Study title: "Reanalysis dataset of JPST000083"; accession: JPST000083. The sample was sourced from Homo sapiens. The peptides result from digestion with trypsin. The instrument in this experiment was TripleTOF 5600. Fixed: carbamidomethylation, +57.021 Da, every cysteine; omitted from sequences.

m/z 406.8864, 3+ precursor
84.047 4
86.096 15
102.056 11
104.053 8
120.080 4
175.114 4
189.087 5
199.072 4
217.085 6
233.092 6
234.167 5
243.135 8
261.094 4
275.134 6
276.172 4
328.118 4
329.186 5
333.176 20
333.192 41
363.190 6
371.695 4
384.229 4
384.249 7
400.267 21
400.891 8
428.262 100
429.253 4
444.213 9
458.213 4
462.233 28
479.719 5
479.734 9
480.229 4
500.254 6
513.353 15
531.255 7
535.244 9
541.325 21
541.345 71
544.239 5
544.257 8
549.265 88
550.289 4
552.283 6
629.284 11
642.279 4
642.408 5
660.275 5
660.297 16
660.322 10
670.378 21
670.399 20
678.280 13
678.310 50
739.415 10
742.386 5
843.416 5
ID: RATVLESEGTR (prob. 99%)
Chemical formula: C49H87N17O19 | Theoretical neutral mass: 1217.6364 Da | Intensity explained: 68% | Bonds covered: 6 of 10 | From protein: Stomatin-like protein 2, mitochondrial (STOML2, Q9UJZ1) | Residues: 201-211 | Neutral mass: 1217.637 Da | Order taken from the database: R1-V4, T10-R11
Explained peaks: 428.262 b4; 549.265 y5; 541.345 b5; 678.310 y6; 333.192 y3; 462.233 y4; 670.378 b6; 400.267 a4; 660.297 y6-H2O; 86.096 L/I immonium; 513.353 a5; 102.056 E immonium; 739.415 b7-H2O; 444.213 y4-H2O; 243.135 int LE; 531.255 y5-H2O; 275.134 y5^2; 217.085 int ES; 189.087 int ES-CO; 199.072 int ES-H2O; 276.172 y2